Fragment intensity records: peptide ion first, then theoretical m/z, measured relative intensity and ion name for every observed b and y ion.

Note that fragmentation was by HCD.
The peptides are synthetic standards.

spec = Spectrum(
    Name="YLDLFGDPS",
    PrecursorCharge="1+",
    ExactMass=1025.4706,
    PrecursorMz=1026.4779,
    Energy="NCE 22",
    mz_array=np.array([203.103, 277.155, 318.130, 392.182, 505.266, 522.219, 635.304, 652.334, 709.356, 750.330, 824.383, 921.435]),
    intensity_array=np.array([6, 1, 1, 10, 12, 13, 5, 25, 8, 4, 100, 2]),
    ann=["y2", "b2", "y3", "b3", "b4", "y5", "y6", "b5", "b6", "y7", "b7", "b8"]
)

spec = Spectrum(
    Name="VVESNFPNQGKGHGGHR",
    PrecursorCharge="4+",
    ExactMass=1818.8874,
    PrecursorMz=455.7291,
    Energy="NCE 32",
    mz_array=np.array([175.119, 199.144, 282.143, 310.654, 328.187, 369.199, 382.195, 403.212, 426.221, 431.218, 467.242, 498.243, 524.263, 529.262, 549.266, 563.280, 572.790, 574.280, 620.301, 646.324, 703.345, 746.861, 748.396, 805.418, 811.383, 933.476, 1047.519, 1144.572]),
    intensity_array=np.array([13, 19, 2, 2, 3, 1, 16, 8, 14, 7, 4, 5, 21, 4, 1, 8, 100, 4, 17, 16, 7, 9, 5, 9, 1, 5, 1, 4]),
    ann=["y1", "b2", "y5++", "y6++", "b3", "y3", "y11+++", "y8++", "y4", "y12+++", "y9++", "y14+++", "y10++", "b5", "b16+++", "y5", "y11++", "y16+++", "y6", "y12++", "y13++", "y14++", "y7", "y8", "y15++", "y9", "y10", "y11"]
)

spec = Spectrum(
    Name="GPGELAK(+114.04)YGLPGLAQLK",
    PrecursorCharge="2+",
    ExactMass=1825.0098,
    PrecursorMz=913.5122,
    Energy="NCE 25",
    mz_array=np.array([147.113, 155.081, 212.103, 260.197, 341.146, 388.255, 454.230, 459.293, 525.267, 629.398, 651.382, 686.901, 726.451, 743.443, 767.405, 783.917, 807.964, 836.475, 839.535, 840.459, 885.001, 896.556, 930.468, 987.489, 1059.620, 1100.573, 1197.626, 1254.648, 1301.758, 1367.732, 1372.795, 1438.769, 1485.879, 1566.828]),
    intensity_array=np.array([5, 2, 1, 8, 11, 8, 14, 15, 15, 3, 3, 4, 100, 11, 44, 5, 3, 10, 11, 7, 12, 64, 43, 12, 63, 65, 4, 2, 26, 8, 25, 6, 7, 4]),
    ann=["y1", "b2", "b3", "y2", "b4", "y3", "b5", "y4", "b6", "y6", "y11++", "y12++", "y7", "y13++", "b7", "b15++", "y14++", "y15++", "y8", "b16++", "y16++", "y9", "b8", "b9", "y10", "b10", "b11", "b12", "y11", "b13", "y12", "b14", "y13", "b15"]
)

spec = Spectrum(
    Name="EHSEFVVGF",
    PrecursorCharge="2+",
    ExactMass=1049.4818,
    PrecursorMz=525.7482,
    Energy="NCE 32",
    mz_array=np.array([166.086, 223.108, 267.109, 322.176, 354.141, 483.183, 630.252, 729.320, 828.389, 885.410]),
    intensity_array=np.array([100, 62, 14, 6, 6, 11, 39, 55, 11, 4]),
    ann=["y1", "y2", "b2", "y3", "b3", "b4", "b5", "b6", "b7", "b8"]
)

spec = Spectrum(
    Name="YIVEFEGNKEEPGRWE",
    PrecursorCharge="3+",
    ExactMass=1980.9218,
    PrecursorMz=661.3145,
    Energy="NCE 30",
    mz_array=np.array([148.060, 277.155, 322.661, 334.140, 505.266, 515.751, 547.262, 572.773, 601.283, 644.315, 665.805, 739.339, 773.358, 803.860, 853.394, 902.400, 909.936, 1030.495, 1144.538, 1201.560, 1330.602, 1477.671]),
    intensity_array=np.array([4, 39, 6, 3, 1, 2, 3, 1, 10, 47, 12, 37, 12, 35, 100, 14, 9, 4, 2, 6, 2, 2]),
    ann=["y1", "b2", "y5++", "y2", "b4", "y8++", "y4", "y9++", "y10++", "y5", "y11++", "y12++", "y6", "y13++", "y14++", "y7", "y15++", "y8", "y9", "y10", "y11", "y12"]
)

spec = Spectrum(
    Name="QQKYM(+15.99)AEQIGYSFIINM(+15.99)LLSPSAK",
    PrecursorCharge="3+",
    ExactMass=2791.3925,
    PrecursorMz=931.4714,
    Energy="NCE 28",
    mz_array=np.array([147.113, 218.150, 257.124, 305.182, 402.235, 488.760, 489.267, 512.232, 568.774, 597.285, 602.351, 675.378, 678.816, 715.435, 722.332, 795.867, 852.409, 862.470, 895.398, 965.972, 976.513, 1023.456, 1039.490, 1089.597, 1096.032, 1136.541, 1193.562, 1196.090, 1202.681, 1349.750, 1356.625, 1436.782, 1590.726, 1599.845, 1656.867]),
    intensity_array=np.array([7, 8, 5, 10, 98, 5, 100, 10, 6, 8, 32, 9, 8, 22, 5, 8, 8, 15, 5, 7, 64, 7, 6, 58, 5, 5, 6, 4, 27, 17, 4, 19, 4, 4, 10]),
    ann=["y1", "y2", "b2", "y3", "y4", "y9++", "y5", "b8++", "b9++", "b10++", "y6", "y12++", "b11++", "y7", "b12++", "b13++", "b14++", "y8", "b7", "b16++", "y9", "b8", "b17++", "y10", "b18++", "b9", "b10", "b20++", "y11", "y12", "b11", "y13", "b13", "y14", "y15"]
)

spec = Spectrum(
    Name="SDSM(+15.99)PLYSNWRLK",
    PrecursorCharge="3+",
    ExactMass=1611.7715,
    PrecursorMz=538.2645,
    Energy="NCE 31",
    mz_array=np.array([147.113, 203.066, 260.197, 290.098, 402.230, 416.298, 437.134, 483.761, 540.303, 588.830, 602.377, 662.348, 705.864, 716.420, 763.377, 803.452, 966.516, 1079.600, 1176.652]),
    intensity_array=np.array([10, 20, 3, 9, 3, 1, 1, 8, 7, 100, 6, 29, 16, 6, 6, 18, 27, 4, 13]),
    ann=["y1", "b2", "y2", "b3", "y6++", "y3", "b4", "y7++", "y8++", "y9++", "y4", "y10++", "y11++", "y5", "y12++", "y6", "y7", "y8", "y9"]
)

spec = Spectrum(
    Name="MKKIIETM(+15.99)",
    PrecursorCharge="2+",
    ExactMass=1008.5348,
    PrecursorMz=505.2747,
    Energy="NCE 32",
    mz_array=np.array([166.053, 260.143, 267.101, 388.238, 396.144, 439.754, 501.322, 509.228, 614.406, 622.312, 743.448, 750.407, 844.496, 878.502]),
    intensity_array=np.array([100, 12, 46, 8, 3, 2, 14, 3, 9, 12, 10, 23, 9, 13]),
    ann=["y1", "b2", "y2", "b3", "y3", "y7++", "b4", "y4", "b5", "y5", "b6", "y6", "b7", "y7"]
)

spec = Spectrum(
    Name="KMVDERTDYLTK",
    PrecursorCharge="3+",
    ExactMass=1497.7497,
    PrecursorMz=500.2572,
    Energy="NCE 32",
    mz_array=np.array([147.113, 248.160, 260.143, 361.245, 474.238, 488.232, 513.267, 524.308, 569.763, 570.780, 620.314, 626.306, 676.829, 685.835, 975.456, 1140.553]),
    intensity_array=np.array([71, 54, 5, 5, 22, 22, 95, 19, 19, 14, 53, 12, 12, 100, 7, 8]),
    ann=["y1", "y2", "b2", "y3", "b4", "b8++", "y8++", "y4", "b9++", "y9++", "y10++", "b10++", "b11++", "y11++", "b8", "y9"]
)

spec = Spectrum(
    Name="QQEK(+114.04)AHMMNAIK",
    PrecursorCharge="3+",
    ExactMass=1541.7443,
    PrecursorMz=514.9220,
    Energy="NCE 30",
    mz_array=np.array([147.113, 257.124, 260.197, 331.234, 354.183, 386.167, 422.712, 445.277, 458.231, 484.224, 576.317, 579.300, 643.821, 698.827, 699.342, 707.358, 707.850, 844.417, 915.454]),
    intensity_array=np.array([100, 5, 17, 6, 10, 4, 28, 10, 33, 13, 29, 26, 43, 10, 26, 80, 7, 17, 12]),
    ann=["y1", "b2", "y2", "y3", "y6++", "b3", "y7++", "y4", "y8++", "b7++", "y5", "y9++", "y10++", "b11++", "b5", "y6", "y11++", "y7", "y8"]
)

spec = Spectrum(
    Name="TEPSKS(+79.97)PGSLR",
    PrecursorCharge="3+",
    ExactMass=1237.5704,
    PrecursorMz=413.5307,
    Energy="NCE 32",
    mz_array=np.array([175.119, 231.098, 265.158, 288.203, 375.235, 412.705, 432.257, 456.221, 504.747, 529.309, 696.308, 824.403, 911.435]),
    intensity_array=np.array([40, 32, 12, 4, 11, 12, 15, 11, 28, 100, 7, 3, 5]),
    ann=["y1", "b2", "y5++", "y2", "y3", "y7++", "y4", "y8++", "y9++", "y5", "y6", "y7", "y8"]
)

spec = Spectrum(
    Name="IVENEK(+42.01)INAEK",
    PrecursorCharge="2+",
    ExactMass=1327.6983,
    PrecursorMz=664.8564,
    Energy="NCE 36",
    mz_array=np.array([147.113, 213.160, 276.155, 342.202, 347.193, 456.245, 461.235, 527.282, 574.320, 585.288, 744.425, 755.393, 873.468, 987.511, 1116.553, 1215.622]),
    intensity_array=np.array([20, 73, 17, 6, 26, 1, 100, 9, 64, 6, 39, 2, 22, 39, 69, 13]),
    ann=["y1", "b2", "y2", "b3", "y3", "b4", "y4", "b9++", "y5", "b5", "y6", "b6", "y7", "y8", "y9", "y10"]
)

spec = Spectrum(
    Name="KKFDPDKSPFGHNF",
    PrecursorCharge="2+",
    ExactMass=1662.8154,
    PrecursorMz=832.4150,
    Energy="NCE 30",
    mz_array=np.array([166.086, 257.197, 280.129, 404.266, 417.188, 474.210, 519.293, 573.272, 616.345, 624.325, 630.786, 692.854, 704.320, 718.331, 731.372, 749.875, 768.367, 805.363, 859.467, 933.458, 946.499, 1048.485, 1145.537, 1190.620, 1247.642, 1260.564, 1384.701, 1407.633]),
    intensity_array=np.array([2, 26, 8, 18, 20, 15, 100, 12, 1, 1, 3, 50, 12, 44, 18, 47, 28, 23, 11, 18, 11, 3, 74, 7, 7, 10, 2, 8]),
    ann=["y1", "b2", "y2", "b3", "y3", "y4", "b4", "y10++", "b5", "b11++", "y11++", "b12++", "y12++", "y6", "b6", "b13++", "y13++", "y7", "b7", "y8", "b8", "y9", "y10", "b10", "b11", "y11", "b12", "y12"]
)